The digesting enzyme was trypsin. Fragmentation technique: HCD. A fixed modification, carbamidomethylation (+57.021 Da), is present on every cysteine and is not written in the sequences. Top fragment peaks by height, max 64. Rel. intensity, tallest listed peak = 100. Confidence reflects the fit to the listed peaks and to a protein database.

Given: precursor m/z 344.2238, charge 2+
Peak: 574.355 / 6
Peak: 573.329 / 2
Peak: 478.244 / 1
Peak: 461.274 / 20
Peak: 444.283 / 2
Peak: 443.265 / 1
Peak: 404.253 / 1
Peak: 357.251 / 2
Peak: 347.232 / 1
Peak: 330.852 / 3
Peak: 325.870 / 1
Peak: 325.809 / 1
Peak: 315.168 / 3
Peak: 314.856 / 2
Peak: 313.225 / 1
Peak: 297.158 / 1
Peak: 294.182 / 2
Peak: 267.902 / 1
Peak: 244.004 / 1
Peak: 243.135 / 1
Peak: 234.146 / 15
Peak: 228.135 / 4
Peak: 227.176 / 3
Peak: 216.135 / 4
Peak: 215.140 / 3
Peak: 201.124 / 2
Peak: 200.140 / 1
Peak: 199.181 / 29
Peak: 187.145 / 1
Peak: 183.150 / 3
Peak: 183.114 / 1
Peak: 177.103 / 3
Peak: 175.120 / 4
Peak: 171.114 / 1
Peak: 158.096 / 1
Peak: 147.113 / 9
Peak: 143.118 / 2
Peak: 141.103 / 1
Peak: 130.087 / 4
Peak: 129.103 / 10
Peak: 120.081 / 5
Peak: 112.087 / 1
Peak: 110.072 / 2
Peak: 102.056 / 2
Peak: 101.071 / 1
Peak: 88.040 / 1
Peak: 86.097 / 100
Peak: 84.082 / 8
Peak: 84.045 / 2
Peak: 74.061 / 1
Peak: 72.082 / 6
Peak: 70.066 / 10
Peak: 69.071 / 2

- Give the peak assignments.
  imm L/I at 86.10, a2 at 199.18, y5 at 461.27, y2 at 234.15, y1-H2O at 129.10, y1 at 147.11, imm K-NH3 at 84.08, y6 at 574.36, y2-H2O at 216.14, y1-NH3 at 130.09, IGG internal at 228.14, GGIS internal at 315.17, b2 at 227.18, IS internal at 201.12, IG-CO internal at 143.12, y3 at 347.23, y4 at 404.25, IS-H2O internal at 183.11, y5-H2O at 443.27, IG internal at 171.11

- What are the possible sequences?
  * LIGGISK (secure)

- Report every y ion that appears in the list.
  y1, y2, y3, y4, y5 and y6.

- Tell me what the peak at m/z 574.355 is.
  The peak at m/z 574.355 belongs to y6, i.e. the last 6 residues (IGGISK), charge 1+.

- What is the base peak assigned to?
  m/z 86.097 is imm L/I: the immonium ion of leucine or isoleucine.